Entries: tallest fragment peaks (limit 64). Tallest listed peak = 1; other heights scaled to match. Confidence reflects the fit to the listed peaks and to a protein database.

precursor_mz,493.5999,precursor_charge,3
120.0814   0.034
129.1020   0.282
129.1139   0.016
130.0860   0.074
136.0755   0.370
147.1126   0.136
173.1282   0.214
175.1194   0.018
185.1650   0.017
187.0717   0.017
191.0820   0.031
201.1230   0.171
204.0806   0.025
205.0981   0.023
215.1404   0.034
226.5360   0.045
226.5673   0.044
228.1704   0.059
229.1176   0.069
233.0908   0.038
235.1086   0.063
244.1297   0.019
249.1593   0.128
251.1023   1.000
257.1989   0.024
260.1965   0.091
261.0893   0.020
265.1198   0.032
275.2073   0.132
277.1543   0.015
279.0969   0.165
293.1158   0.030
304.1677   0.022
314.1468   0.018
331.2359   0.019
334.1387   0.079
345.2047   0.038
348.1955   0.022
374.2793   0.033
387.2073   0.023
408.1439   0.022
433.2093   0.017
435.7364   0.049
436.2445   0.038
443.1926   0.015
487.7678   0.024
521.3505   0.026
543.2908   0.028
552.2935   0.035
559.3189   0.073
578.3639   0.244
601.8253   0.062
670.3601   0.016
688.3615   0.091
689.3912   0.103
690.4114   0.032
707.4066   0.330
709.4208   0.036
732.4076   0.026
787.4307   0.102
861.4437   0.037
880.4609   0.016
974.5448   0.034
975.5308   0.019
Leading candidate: YIVEIQ[Deamidated]GERKDK
Probability correct: 0.85
PTMs: deamidation on Q6 | Monoisotopic mass: 1477.7777 Da | Share of listed intensity explained: 25% | Backbone bonds with an ion: 6 of 11 | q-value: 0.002 | Source protein: Uncharacterized protein (CBS1_04960, A0ABX5QRW9) | Protein positions: 133-144 | Measured neutral mass: 1477.778 Da
What each peak is:
147.1126 y1
732.4076 y6
861.4437 y7
974.5448 y8
487.7678 y8^2
552.2935 y9^2
601.8253 y10^2
277.1543 b2
129.1020 y1-H2O
130.0860 y1-NH3
244.1297 y2-H2O
543.2908 y9-H2O^2
249.1593 a2
129.1139 immonium R
136.0755 immonium Y

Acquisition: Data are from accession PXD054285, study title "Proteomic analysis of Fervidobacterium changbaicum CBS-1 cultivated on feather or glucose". The biological material was derived from Fervidobacterium changbaicum. Comparative shotgun proteomics of the thermophilic bacterium Fervidobacterium changbaicum CBS-1 grown anaerobically on chicken feather or glucose as sole carbon source. Cellular proteome and exoproteome were analysed to find enzymes involved in feather keratin degradation. Sample details: strain: CBS-1; genome: CP026721. Proteins were digested with trypsin. Measurements were performed with Orbitrap Exploris 480 as the instrument.